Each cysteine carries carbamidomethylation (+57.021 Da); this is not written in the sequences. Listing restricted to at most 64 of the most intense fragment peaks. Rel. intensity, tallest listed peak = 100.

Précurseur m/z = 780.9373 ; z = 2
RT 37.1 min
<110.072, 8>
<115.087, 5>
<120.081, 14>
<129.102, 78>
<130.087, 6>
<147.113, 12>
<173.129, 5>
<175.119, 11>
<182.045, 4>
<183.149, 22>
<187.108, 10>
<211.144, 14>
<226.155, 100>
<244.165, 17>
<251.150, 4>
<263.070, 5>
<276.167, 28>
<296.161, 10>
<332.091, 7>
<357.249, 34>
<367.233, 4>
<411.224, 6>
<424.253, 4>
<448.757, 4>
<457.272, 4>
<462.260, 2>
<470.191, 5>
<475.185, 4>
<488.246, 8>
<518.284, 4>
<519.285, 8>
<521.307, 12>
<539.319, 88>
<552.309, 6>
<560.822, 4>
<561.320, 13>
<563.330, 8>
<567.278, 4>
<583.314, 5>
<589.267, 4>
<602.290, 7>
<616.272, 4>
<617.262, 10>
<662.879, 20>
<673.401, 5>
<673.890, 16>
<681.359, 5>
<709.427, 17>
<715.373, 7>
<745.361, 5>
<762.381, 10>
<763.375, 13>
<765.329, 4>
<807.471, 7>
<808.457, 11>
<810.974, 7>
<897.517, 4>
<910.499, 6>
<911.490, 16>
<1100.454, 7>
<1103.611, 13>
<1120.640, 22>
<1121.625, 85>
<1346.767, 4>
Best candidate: DVPKPISN(deam)GLPPTPK
Confidence: high, 99%
Mods: deamidation on N8; Formula: C71H117N17O22; Bonds covered: 7 of 14; Protein: Mitogen-activated protein kinase kinase kinase kinase 3 (MAP4K3, Q8IVH8); Taxon: Homo sapiens; Observed mass: 1559.860 Da
Peak identities:
<110.072, 8> none
<115.087, 5> none
<120.081, 14> none
<129.102, 78> y1-H2O
<130.087, 6> y1-NH3
<147.113, 12> y1
<173.129, 5> none
<175.119, 11> none
<182.045, 4> none
<183.149, 22> none
<187.108, 10> a2
<211.144, 14> none
<226.155, 100> y2-H2O
<244.165, 17> y2
<251.150, 4> none
<263.070, 5> none
<276.167, 28> none
<296.161, 10> int. PPT
<332.091, 7> none
<357.249, 34> none
<367.233, 4> none
<411.224, 6> none
<424.253, 4> y4-H2O
<448.757, 4> none
<457.272, 4> none
<462.260, 2> none
<470.191, 5> none
<475.185, 4> none
<488.246, 8> none
<518.284, 4> none
<519.285, 8> none
<521.307, 12> y5-H2O
<539.319, 88> y5
<552.309, 6> y11-H2O++
<560.822, 4> none
<561.320, 13> y11++
<563.330, 8> none
<567.278, 4> none
<583.314, 5> int. PISN(deam)GL
<589.267, 4> none
<602.290, 7> none
<616.272, 4> none
<617.262, 10> none
<662.879, 20> none
<673.401, 5> none
<673.890, 16> y13++
<681.359, 5> none
<709.427, 17> y7
<715.373, 7> none
<745.361, 5> none
<762.381, 10> none
<763.375, 13> none
<765.329, 4> none
<807.471, 7> none
<808.457, 11> none
<810.974, 7> none
<897.517, 4> none
<910.499, 6> none
<911.490, 16> y9
<1100.454, 7> none
<1103.611, 13> y11-H2O
<1120.640, 22> none
<1121.625, 85> y11
<1346.767, 4> y13

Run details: The sample derives from Homo sapiens. The peptides result from digestion with trypsin. Dissociation method: HCD.